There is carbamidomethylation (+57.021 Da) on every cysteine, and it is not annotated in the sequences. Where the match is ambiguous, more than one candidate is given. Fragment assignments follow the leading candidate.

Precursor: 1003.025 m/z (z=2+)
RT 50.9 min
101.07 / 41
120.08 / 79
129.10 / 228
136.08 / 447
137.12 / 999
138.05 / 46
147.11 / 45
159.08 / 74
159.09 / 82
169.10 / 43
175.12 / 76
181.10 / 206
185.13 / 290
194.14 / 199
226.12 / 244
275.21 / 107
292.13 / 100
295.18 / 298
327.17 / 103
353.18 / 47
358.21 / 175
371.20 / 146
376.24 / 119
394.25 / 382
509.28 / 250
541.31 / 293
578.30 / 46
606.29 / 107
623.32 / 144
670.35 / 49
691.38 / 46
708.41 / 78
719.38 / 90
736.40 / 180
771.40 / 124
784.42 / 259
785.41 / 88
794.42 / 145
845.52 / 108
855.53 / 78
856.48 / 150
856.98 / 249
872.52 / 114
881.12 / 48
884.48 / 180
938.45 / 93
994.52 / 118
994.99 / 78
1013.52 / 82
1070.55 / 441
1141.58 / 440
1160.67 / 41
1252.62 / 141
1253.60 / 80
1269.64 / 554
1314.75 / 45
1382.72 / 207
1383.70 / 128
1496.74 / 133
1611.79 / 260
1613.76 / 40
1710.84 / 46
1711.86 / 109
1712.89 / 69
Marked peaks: y1 at 185.13, y2 at 371.20, y4 at 541.31, y5 at 670.35, y6 at 771.40, y7 at 884.48, y8 at 1013.52, y9 at 1070.55, y10 at 1141.58, y11 at 1269.64, y12 at 1382.72, y14 at 1611.79, y15 at 1710.84, b2 at 159.08, b3 at 295.18, b4 at 394.25, b5 at 509.28, b6 at 623.32, b7 at 736.40, y11-17 at 1252.62, b4-18 at 376.24, b6-17 at 606.29, b7-17 at 719.38, a7 at 708.41, parent-17^2 at 994.52, GK(+8.01) internal at 194.14, Q immonium at 101.07, W immonium at 159.09
Assignment: TGK(+8.01)VDNIQAGELTEGIWR(+10.01), 0.99
Elemental formula: C74[13C]12H139N19[15N]6O29; Theoretical neutral mass: 2004.0395 Da; Bonds covered: 15 of 17; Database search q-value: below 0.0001; Source protein: FACT complex subunit SSRP1 (SSRP1, Q08945); Residues: 37-54; Species: Homo sapiens; Observed mass: 2004.035 Da; Order taken from the database: T1-G2, G15-I16

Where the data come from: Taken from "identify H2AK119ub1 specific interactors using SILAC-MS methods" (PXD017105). Sampled organism(s): Homo sapiens. Sample details: strain: HEK293T; material: nuclear extract pull-down; extract: mononucleosome pull-down, in-gel digest; bait: H2AK119ub1 mononucleosome and unmodified H2A mononucleosome mixed. Proteins were proteolysed with trypsin. Fragment spectra were generated by HCD and measured on Q Exactive.